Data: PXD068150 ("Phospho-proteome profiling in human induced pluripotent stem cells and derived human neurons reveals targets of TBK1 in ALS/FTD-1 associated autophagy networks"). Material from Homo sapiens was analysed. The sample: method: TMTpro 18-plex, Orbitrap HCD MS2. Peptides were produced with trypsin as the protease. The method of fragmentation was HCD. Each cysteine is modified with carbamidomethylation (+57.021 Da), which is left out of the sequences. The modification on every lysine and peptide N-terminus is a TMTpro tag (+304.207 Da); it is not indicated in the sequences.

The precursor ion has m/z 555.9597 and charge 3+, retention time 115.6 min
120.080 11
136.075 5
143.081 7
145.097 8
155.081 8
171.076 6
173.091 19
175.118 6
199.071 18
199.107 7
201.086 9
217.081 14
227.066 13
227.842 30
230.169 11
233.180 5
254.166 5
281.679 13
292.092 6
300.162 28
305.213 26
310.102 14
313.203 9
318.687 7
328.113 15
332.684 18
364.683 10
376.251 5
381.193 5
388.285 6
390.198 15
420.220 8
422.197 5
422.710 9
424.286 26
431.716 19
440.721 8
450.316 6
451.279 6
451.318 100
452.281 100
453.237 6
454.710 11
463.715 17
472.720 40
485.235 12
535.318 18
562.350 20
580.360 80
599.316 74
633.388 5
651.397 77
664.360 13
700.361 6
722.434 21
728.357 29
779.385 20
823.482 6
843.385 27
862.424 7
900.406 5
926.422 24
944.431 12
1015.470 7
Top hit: FM[+15.9949]EDTAAEK, probability 99%
Modifications: oxidation on M2 | Theoretical neutral mass: 1664.8577 Da | Mass error: -0.2 ppm | Intensity explained: 67% | Backbone bonds with an ion: 8 of 8 | Source protein: Aminoacylase-1 (ACY1, Q03154) | Location: 210-218 | Taxon: Homo sapiens | Residues whose order the peaks leave open: none
Ion assignments: 451.318: y1, 580.360: y2, 651.397: y3, 722.434: y4, 823.482: y5, 452.281: b1, 599.316: b2, 728.357: b3, 843.385: b4, 944.431: b5, 1015.470: b6, 562.350: y2-H2O, 281.679: y2-H2O 2+, 633.388: y3-H2O, 535.318: b2-CH4SO, 664.360: b3-CH4SO, 779.385: b4-CH4SO, 926.422: b5-H2O, 424.286: a1, 700.361: a3, 143.081: int AA, 145.097: int TA-CO, 155.081: int TA-H2O, 173.091: int TA, 199.071: int DT-H2O, 201.086: int AE, 217.081: int DT, 120.080: imm(F), 305.213: intact tag